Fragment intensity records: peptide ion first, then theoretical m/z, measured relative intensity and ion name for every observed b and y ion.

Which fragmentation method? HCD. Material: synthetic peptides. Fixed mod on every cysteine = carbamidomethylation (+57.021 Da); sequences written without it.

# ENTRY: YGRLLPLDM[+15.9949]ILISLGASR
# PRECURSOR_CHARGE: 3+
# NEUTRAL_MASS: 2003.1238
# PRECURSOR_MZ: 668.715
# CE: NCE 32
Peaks
(175.1190,11) (y1),
(262.1510,4) (y2),
(333.1881,5) (y3),
(350.7107,6) (b6 2+),
(377.1932,3) (b3),
(390.2096,41) (y4),
(407.2527,2) (b7 2+),
(464.7662,18) (b8 2+),
(490.2773,3) (b4),
(503.2936,23) (y5),
(538.2839,66) (b9 2+),
(590.3256,95) (y6),
(594.8259,22) (b10 2+),
(603.3613,44) (b5),
(651.3679,10) (b11 2+),
(701.3922,4) (y13 2+),
(703.4097,100) (y7),
(707.9100,1) (b12 2+),
(751.4260,2) (b13 2+),
(813.4981,10) (b7),
(816.4938,63) (y8),
(928.5251,26) (b8),
(1075.5604,36) (b9),
(1188.6445,15) (b10),
(1191.6401,2) (y11),
(1301.7286,6) (b11)

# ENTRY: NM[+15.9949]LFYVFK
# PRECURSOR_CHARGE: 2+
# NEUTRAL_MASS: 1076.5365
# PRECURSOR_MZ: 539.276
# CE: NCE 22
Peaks
(147.1128,12) (y1),
(262.0856,81) (b2),
(294.1812,40) (y2),
(375.1697,23) (b3),
(393.2496,16) (y3),
(482.2541,15) (y7 2+),
(522.2381,51) (b4),
(556.3130,30) (y4),
(685.3014,7) (b5),
(703.3813,64) (y5),
(784.3698,11) (b6),
(816.4655,100) (y6),
(931.4382,1) (b7),
(963.5009,2) (y7)

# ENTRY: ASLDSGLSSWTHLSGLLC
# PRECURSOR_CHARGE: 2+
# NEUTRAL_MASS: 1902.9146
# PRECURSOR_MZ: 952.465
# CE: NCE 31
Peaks
(159.0764,16) (b2),
(179.0485,100) (y1),
(292.1326,76) (y2),
(387.1874,17) (b4),
(474.2195,6) (b5),
(531.2409,9) (b6),
(644.3250,7) (b7),
(750.3599,5) (b15 2+),
(799.4131,25) (y7),
(806.9019,4) (b16 2+),
(900.4608,16) (y8),
(1086.5400,15) (y9),
(1173.5721,23) (y10),
(1242.5750,16) (b12),
(1260.6041,45) (y11),
(1355.6591,15) (b13),
(1373.6882,9) (y12),
(1430.7097,19) (y13),
(1442.6910,11) (b14),
(1499.7125,19) (b15),
(1517.7417,16) (y14),
(1612.7965,19) (b16),
(1632.7687,15) (y15),
(1725.8806,14) (b17)